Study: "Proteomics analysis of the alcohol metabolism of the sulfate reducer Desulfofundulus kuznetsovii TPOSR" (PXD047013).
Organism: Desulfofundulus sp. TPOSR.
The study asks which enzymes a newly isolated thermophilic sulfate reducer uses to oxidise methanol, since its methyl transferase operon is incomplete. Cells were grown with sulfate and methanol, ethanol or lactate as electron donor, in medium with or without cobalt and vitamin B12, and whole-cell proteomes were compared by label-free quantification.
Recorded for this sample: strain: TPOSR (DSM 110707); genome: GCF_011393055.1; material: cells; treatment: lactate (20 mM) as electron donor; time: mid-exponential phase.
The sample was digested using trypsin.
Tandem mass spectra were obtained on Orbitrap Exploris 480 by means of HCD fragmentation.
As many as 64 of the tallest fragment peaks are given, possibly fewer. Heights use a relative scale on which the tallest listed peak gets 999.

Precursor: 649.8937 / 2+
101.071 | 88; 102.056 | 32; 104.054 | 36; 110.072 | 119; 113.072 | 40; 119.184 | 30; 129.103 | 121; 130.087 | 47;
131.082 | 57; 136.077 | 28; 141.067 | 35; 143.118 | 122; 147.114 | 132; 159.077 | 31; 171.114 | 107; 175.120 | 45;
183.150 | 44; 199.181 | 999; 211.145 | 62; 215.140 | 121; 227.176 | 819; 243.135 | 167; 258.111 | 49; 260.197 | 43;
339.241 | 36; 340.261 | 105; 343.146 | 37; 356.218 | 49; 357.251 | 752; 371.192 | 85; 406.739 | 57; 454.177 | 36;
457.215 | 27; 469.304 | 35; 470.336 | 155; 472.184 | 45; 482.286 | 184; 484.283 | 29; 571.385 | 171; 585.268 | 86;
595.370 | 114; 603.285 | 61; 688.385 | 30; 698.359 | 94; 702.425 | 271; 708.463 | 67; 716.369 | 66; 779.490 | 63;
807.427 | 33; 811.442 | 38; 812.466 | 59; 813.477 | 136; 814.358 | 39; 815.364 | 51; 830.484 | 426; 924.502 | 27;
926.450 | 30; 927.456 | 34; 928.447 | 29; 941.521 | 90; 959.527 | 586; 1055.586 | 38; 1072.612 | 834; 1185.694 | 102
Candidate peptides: {"LLLEQMTLPLK": 0.99}
Modified residues: none | Chemical formula: C60H107N13O16S | Calculated monoisotopic mass: 1297.7679 Da | Precursor error: +3.8 ppm | Matched intensity: 78% | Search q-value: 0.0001 | Residues the ladder does not order: none
Interpreted peaks: [(199.181, "a2"), (1072.612, "y9"), (227.176, "b2"), (357.251, "y3"), (959.527, "y8"), (830.484, "y7"), (702.425, "y6"), (571.385, "y5"), (243.135, "int. LE"), (470.336, "y4"), (147.114, "y1"), (215.140, "int. TL"), (129.103, "y1-18"), (340.261, "b3"), (1185.694, "y10"), (941.521, "y8-18"), (101.071, "Q immonium"), (371.192, "int. LEQ"), (211.145, "int. LP"), (812.466, "y7-18"), (406.739, "y7-18^2+"), (356.218, "int. LLE"), (258.111, "int. EQ"), (130.087, "y1-17"), (183.150, "int. LP-28"), (260.197, "y2"), (811.442, "b7-18"), (1055.586, "y9-17"), (104.054, "M immonium"), (339.241, "y3-18"), (469.304, "b4"), (102.056, "E immonium"), (484.283, "int. LLEQ")]